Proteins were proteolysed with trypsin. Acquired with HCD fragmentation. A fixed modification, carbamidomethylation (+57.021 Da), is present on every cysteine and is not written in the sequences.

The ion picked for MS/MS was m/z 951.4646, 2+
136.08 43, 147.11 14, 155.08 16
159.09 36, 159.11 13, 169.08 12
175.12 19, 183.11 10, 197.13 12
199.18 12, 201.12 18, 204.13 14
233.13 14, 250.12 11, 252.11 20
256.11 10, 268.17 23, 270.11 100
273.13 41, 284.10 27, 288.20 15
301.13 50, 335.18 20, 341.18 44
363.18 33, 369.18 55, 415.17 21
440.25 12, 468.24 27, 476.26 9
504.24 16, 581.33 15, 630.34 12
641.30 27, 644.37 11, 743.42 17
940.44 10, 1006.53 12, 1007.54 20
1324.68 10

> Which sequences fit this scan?
NWNYTGLIDAIHNGEGK - very high, 99%

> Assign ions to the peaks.
147.11 is y1 +K; 204.13 is y2 +G; 504.24 is y5 +NGE; 641.30 is y6 +H; 940.44 is y9 +DAI; 1324.68 is y13; 301.13 is b2 +NW; 415.17 is b3 +N; 284.10 is b2-17; 273.13 is a2; 136.08 is imm. Y; 159.09 is imm. W